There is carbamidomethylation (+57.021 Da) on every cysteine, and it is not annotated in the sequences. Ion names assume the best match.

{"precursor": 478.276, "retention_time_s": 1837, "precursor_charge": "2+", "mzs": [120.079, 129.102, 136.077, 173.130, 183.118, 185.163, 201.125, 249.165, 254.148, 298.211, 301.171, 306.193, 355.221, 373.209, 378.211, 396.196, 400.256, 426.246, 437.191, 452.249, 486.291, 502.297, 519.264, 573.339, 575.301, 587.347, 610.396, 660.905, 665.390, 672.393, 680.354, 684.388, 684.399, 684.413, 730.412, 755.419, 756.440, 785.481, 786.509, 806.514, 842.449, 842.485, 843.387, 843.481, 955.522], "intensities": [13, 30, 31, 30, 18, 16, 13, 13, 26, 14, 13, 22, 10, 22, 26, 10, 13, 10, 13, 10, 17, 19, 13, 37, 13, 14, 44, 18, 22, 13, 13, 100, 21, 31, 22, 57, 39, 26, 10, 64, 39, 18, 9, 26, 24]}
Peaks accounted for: y(1)-H2O+ at 129.102 | a(2)+ at 173.130 | b(2)+ at 201.125 | b(3)-H2O+ at 254.148 | y(3)+ at 373.209 | y(7)++ at 378.211 | b(5)-H2O+ at 452.249 | y(4)+ at 486.291 | y(5)+ at 587.347 | y(6)+ at 684.388 | y(7)+ at 755.419 | y(8)+ at 842.449
Call: LSAPTIPEK
P(correct): 0.99
Could also be: n/a
Molecular formula: C43H74N10O14
Calculated mass: 954.5386 Da
Share of listed intensity explained: 36%
Bonds covered: 6 of 8
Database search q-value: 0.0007

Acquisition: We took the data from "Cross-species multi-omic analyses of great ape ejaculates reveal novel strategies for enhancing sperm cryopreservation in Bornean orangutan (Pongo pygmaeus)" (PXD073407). The study's record names Pan troglodytes and Pongo pygmaeus. Recorded for this sample: material: sperm cells. Protease: trypsin. Instrument = Orbitrap Fusion.